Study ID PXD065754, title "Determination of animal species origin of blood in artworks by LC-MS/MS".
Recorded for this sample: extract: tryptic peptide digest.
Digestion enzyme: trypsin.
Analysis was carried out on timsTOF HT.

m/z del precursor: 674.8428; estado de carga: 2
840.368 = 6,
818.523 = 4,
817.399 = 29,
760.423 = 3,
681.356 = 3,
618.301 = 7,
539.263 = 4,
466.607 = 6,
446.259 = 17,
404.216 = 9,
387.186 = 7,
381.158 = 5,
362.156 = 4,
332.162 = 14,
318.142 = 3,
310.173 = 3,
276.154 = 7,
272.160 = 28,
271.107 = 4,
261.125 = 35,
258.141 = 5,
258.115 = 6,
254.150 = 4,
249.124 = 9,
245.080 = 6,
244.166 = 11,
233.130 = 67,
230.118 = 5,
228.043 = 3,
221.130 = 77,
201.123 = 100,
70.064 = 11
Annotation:
* 276.15 = y_2
* 404.22 = y_3
* 618.30 = y_5
* 817.40 = y_7
* 539.26 = y_9++
* 201.12 = b_2
* 272.16 = b_3
* 258.14 = y_2-H2O
* 387.19 = y_3-NH3
* 254.15 = b_3-H2O
* 244.17 = a_3
* 233.13 = internal PY-CO
* 261.13 = internal PY
* 332.16 = internal APY
* 70.06 = immonium P
Candidate: SLAPYAQDVQEK, 0.99
Chemical formula: C59H93N15O21
Calculated mass: 1347.6670 Da
Precursor mass error: +3.0 ppm
Explained intensity: 67%
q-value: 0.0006
Observed mass: 1347.671 Da